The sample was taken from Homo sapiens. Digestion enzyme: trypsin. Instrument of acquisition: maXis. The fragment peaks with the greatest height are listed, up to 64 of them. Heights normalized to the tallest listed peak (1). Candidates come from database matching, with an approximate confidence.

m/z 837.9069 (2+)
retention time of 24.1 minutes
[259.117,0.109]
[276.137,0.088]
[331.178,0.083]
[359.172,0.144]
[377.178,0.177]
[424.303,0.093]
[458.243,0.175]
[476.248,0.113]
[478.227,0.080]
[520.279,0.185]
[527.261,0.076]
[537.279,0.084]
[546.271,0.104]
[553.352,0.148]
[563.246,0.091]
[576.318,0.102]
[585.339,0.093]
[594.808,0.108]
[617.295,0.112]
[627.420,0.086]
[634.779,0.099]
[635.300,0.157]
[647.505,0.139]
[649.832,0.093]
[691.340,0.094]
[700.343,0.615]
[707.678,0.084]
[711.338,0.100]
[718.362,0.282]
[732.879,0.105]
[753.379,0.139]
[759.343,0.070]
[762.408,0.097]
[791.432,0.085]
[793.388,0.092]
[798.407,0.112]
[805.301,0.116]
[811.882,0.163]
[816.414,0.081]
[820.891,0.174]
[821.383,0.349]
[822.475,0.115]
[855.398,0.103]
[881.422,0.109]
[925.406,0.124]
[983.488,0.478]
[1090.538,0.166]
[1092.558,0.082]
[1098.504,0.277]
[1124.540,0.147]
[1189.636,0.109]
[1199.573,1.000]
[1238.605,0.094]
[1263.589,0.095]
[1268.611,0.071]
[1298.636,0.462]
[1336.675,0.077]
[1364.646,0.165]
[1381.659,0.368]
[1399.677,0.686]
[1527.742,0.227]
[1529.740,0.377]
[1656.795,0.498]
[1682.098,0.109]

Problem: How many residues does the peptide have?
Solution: The peptide has 14 residues.

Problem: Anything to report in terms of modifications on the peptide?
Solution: No modification to report.

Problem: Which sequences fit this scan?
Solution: FQTVTDYGKDLMEK (0.99)

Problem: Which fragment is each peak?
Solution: 1199.57 = y10; 1399.68 = b12; 700.34 = b12^2; 983.49 = y8; 1298.64 = y11; 1381.66 = b12-H2O; 1098.50 = y9; 1527.74 = y13; 520.28 = y4; 377.18 = b3; 458.24 = b4-H2O; 635.30 = y5; 359.17 = b3-H2O; 476.25 = b4; 617.30 = y5-H2O; 855.40 = b7; 691.34 = b12-H2O^2; 276.14 = b2; 1268.61 = b11